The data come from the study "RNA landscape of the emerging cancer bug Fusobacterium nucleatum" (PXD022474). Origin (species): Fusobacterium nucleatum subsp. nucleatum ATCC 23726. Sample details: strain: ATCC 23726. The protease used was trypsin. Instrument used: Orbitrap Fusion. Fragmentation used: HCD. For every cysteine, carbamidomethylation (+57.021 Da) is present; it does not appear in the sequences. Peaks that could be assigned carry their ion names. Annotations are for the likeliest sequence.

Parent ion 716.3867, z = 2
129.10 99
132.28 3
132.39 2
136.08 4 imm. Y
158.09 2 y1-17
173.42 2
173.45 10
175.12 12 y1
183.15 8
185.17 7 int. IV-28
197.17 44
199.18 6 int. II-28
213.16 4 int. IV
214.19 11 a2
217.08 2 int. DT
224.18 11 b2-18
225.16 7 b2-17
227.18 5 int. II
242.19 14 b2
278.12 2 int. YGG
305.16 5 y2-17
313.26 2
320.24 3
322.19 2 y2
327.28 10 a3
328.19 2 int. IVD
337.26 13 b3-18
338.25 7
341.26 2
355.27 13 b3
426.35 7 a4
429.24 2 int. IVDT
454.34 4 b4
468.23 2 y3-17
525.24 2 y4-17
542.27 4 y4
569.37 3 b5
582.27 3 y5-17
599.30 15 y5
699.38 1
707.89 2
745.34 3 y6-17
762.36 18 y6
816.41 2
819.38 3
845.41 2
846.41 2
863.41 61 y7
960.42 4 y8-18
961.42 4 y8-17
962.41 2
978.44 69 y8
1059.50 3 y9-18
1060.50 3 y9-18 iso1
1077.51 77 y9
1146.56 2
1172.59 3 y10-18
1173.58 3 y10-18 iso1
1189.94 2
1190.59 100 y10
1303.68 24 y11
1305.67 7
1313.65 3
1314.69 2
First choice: KIIVDTYGGYFR
Match probability: 0.99
Elemental formula: C68H102N16O18; Calculated monoisotopic mass: 1430.7558 Da; Error: +2.1 ppm; Share of listed intensity explained: 72%; Cleavages seen: 10 of 11; Source protein: S-adenosylmethionine synthase (metK, D5RBZ2); Species: Fusobacterium nucleatum; Measured neutral mass: 1430.759 Da